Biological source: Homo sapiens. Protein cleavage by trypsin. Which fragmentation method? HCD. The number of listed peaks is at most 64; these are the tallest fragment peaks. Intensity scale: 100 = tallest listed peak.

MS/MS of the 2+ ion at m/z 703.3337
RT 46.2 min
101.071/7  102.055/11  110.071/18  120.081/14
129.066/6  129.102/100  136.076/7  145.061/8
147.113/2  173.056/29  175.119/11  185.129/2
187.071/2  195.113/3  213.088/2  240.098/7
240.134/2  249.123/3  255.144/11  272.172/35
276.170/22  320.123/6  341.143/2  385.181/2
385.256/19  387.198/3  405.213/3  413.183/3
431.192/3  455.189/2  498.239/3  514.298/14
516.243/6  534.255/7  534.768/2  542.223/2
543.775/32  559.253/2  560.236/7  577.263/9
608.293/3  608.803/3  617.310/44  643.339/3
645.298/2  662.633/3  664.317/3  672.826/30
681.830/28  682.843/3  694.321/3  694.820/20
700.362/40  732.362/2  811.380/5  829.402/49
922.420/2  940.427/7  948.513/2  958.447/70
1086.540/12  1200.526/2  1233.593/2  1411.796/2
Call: [Carbamyl]-EFKEEGEEIPR
Confidence in the match: confident, 99%
Modifications: carbamylation on the N-terminus | Elemental formula: C60H92N16O23 | Theoretical neutral mass: 1404.6521 Da | Mass error: +0.5 ppm | Intensity explained: 64% | Protein match: Apoptotic chromatin condensation inducer in the nucleus (ACIN1, Q9UKV3) | Position in protein: 303-313 | Precursor neutral mass: 1404.653 Da | Stretches of unproven order: none
Matched peaks:
102.055 → imm(E)
120.081 → imm(F)
145.061 → a1
173.056 → b1
175.119 → y1
187.071 → internal EG
255.144 → y2-17
272.172 → y2
276.170 → internal FK
320.123 → b2
385.256 → y3
405.213 → internal FKE
431.192 → b3-17
514.298 → y4
534.255 → internal FKEE
534.768 → y9-18^2
543.775 → y9^2
559.253 → b4-18
560.236 → b4-17
577.263 → b4
617.310 → y10^2
643.339 → y5
694.321 → precursor-18^2
694.820 → precursor-17^2
700.362 → y6
829.402 → y7
940.427 → y8-18
958.447 → y8
1086.540 → y9